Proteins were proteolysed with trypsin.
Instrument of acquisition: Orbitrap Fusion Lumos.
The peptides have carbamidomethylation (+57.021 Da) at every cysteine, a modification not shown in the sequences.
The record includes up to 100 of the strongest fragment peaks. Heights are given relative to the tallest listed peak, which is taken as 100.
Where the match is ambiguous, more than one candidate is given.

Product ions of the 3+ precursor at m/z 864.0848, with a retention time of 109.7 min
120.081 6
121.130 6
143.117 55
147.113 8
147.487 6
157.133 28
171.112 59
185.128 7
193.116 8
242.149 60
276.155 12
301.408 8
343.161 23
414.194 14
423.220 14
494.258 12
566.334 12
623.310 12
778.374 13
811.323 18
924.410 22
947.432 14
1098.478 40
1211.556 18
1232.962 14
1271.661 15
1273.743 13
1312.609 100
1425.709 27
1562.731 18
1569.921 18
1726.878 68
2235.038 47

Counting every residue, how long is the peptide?
Residue count: 23.

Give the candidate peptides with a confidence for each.
AVAINDISDEHITISQMEEAFEK
Confidence: secure

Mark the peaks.
120.08 is F immonium, 143.12 is a2, 147.11 is y1, 157.13 is internal AI-28, 171.11 is b2, 185.13 is internal AI, 242.15 is b3, 276.16 is y2, 343.16 is internal IND, 414.19 is internal AIND, 423.22 is y3, 494.26 is y4, 623.31 is y5, 947.43 is y16^2, 1098.48 is y9, 1211.56 is y10, 1312.61 is y11, 1425.71 is y12, 1562.73 is y13

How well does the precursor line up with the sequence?
The mass error is +2.2 ppm, as the calculated m/z is 864.0829.

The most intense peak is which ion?
Peak m/z 1312.609 -> y11: the last 11 residues (TISQMEEAFEK), charge 1+.